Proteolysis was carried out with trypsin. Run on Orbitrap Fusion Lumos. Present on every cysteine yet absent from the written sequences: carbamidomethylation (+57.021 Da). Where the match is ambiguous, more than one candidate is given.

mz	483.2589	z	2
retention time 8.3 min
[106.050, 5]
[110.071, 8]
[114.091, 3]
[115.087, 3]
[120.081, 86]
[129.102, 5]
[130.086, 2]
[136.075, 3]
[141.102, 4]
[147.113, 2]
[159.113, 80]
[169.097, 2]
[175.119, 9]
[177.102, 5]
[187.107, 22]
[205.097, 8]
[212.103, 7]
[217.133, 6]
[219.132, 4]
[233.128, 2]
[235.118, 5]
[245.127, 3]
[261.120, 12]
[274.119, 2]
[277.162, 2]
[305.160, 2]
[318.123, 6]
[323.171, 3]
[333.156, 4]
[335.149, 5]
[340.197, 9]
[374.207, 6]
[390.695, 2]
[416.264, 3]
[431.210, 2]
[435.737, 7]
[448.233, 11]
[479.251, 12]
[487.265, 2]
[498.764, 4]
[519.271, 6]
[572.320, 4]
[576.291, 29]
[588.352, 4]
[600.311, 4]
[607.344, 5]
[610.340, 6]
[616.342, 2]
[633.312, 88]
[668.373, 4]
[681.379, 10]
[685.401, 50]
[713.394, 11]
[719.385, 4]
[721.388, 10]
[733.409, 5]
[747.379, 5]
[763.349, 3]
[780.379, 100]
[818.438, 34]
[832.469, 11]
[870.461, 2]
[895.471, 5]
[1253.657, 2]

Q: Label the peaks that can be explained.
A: 106.050 [y1]; 219.132 [y2]; 479.251 [y4]; 607.344 [y5]; 721.388 [y6]; 818.438 [y7]; 245.127 [b2]; 487.265 [b4]; 747.379 [b6]; 217.133 [a2]; 719.385 [a6]; 340.197 [int(PNK)]; 374.207 [int(PYL)]; 600.311 [int(PNKPY)]; 713.394 [int(PNKPYL)]; 120.081 [immonium F]; 136.075 [immonium Y]

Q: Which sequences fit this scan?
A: FPNKPYLS - firm, 99%
Likely interfering peptide: SVFGGAICR, 2+, precursor 483.74. Ions: 175.119 [y1]; 187.107 [b2]; 335.149 [y2]; 448.233 [y3]; 519.271 [y4]; 576.291 [y5]; 633.312 [y6]; 780.379 [y7]